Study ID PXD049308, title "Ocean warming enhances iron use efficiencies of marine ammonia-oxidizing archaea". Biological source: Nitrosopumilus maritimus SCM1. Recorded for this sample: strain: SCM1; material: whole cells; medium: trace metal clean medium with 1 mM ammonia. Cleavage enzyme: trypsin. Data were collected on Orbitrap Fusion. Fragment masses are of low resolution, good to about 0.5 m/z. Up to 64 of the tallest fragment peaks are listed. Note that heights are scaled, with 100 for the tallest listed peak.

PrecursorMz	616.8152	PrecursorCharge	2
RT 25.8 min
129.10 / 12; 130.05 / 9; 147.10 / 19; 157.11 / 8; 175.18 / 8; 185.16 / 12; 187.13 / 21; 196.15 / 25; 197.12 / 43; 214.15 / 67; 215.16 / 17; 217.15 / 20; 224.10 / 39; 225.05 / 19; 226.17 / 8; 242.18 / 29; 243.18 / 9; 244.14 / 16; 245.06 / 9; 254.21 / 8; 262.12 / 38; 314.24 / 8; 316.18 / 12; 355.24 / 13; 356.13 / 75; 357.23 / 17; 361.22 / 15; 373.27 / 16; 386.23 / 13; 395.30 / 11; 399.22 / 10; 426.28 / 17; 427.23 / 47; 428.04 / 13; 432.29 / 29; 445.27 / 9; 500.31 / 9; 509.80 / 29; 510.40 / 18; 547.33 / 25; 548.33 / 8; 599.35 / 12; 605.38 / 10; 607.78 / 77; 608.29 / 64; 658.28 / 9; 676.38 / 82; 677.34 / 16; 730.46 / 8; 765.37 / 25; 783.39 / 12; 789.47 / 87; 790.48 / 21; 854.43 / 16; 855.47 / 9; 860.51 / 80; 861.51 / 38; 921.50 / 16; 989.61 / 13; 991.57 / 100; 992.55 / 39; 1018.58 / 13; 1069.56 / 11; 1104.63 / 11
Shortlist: {"QLMALEDAVDK": "almost certain"}
Modifications: none | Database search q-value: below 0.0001 | Observed mass: 1231.616 Da | Residues the ladder does not order: none
Identified fragments: 147.10 y1+, 262.12 y2+, 361.22 y3+, 432.29 y4+, 547.33 y5+, 676.38 y6+, 789.47 y7+, 395.30 y7++, 860.51 y8+, 991.57 y9+, 1104.63 y10+, 242.18 b2+, 373.27 b3+, 129.10 y1-H2O+, 244.14 y2-H2O+, 224.10 b2-H2O+, 355.24 b3-H2O+, 356.13 b3-NH3+, 426.28 b4-H2O+, 427.23 b4-NH3+, 783.39 b7-H2O+, 854.43 b8-H2O+, 1069.56 b10-NH3+, 214.15 a2+, 607.78 precursor-H2O++, 357.23 b3-NH3+ isotope, 428.04 b4-NH3+ isotope, 548.33 y5+ isotope, 677.34 y6+ isotope, 790.48 y7+ isotope, 861.51 y8+ isotope, 992.55 y9+ isotope